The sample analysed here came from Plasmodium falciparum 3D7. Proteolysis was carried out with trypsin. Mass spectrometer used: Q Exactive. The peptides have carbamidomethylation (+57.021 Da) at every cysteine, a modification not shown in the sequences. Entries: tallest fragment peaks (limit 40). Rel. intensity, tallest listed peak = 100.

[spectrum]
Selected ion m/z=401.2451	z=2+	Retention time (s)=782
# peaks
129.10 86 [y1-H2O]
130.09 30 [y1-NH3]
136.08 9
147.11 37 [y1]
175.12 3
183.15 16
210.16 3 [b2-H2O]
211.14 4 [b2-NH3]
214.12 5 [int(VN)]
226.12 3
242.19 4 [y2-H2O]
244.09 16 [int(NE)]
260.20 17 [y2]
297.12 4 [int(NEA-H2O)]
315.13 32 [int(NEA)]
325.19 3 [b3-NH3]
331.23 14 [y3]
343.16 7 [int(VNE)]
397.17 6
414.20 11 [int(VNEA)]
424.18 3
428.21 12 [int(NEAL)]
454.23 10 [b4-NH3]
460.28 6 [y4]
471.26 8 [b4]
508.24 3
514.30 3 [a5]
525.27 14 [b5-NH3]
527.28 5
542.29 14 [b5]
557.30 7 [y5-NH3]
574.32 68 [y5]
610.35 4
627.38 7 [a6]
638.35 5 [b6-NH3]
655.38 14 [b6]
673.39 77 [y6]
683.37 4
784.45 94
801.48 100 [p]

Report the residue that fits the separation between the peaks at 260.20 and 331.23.
The gap comes to 71.03. The residue that fits is alanine (A), residue mass 71.04.

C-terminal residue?
The residue is lysine (K).

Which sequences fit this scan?
KVNEALK - confident, 99%

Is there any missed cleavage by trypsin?
1, on the C-terminal side of K1.

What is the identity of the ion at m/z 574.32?
m/z 574.32 is due to y5, that is, the last 5 residues (NEALK), charge 1+.

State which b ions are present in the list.
b4, b5 and b6.

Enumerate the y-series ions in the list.
y1, y2, y3, y4, y5 and y6.